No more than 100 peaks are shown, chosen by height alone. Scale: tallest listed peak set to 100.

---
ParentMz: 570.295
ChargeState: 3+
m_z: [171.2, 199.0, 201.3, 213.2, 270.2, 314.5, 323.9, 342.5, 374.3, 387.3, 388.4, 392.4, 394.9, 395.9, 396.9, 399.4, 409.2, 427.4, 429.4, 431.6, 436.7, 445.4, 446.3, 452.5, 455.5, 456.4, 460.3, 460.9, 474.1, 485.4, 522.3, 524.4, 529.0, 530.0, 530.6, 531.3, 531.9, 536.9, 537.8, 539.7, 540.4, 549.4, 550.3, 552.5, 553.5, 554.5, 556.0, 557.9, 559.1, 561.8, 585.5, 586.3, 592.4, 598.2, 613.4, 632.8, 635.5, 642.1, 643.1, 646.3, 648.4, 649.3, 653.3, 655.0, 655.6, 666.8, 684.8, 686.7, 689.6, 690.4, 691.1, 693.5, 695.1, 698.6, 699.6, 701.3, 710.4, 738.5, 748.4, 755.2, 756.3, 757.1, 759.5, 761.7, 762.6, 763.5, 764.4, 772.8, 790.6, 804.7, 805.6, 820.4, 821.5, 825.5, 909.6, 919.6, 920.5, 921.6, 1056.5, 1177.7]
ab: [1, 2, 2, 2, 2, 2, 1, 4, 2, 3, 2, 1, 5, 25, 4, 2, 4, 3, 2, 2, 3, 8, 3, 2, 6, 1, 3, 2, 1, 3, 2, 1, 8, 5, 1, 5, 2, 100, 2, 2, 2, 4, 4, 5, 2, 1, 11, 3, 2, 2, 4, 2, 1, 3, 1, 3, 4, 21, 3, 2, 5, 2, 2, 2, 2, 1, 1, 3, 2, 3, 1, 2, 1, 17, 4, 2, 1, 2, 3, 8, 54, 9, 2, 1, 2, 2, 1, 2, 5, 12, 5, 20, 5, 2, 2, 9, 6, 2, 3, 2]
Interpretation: TPDIILHVGDYFYR (99%)
Mods: none | Bonds covered: 11 of 13 | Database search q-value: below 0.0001 | Precursor neutral mass: 1707.863 Da
Peak annotations: 395.9 (b(7)(2+)), 409.2 (b(4)-18), 427.4 (b(4)), 445.4 (b(8)(2+)), 485.4 (y(3)), 529.0 (y(8)(2+)), 536.9 (y(13)(3+)), 585.5 (y(9)(2+)), 635.5 (b(6)-18), 642.1 (y(10)(2+)), 648.4 (y(4)), 649.3 (y(4) iso1), 698.6 (y(11)(2+)), 756.3 (y(12)(2+)), 763.5 (y(5)), 764.4 (y(5) iso1), 790.6 (b(7)), 804.7 (y(13)(2+)), 820.4 (y(6)), 821.5 (y(6) iso1), 919.6 (y(7)), 920.5 (y(7) iso1), 1056.5 (y(8))

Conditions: The study covers Bathymodiolus thermophilus and Bathymodiolus azoricus. Recorded for this sample: material: gill tissue. Proteins were subjected to digestion with trypsin. Fragments were measured at unit resolution, so match them within 0.5 m/z.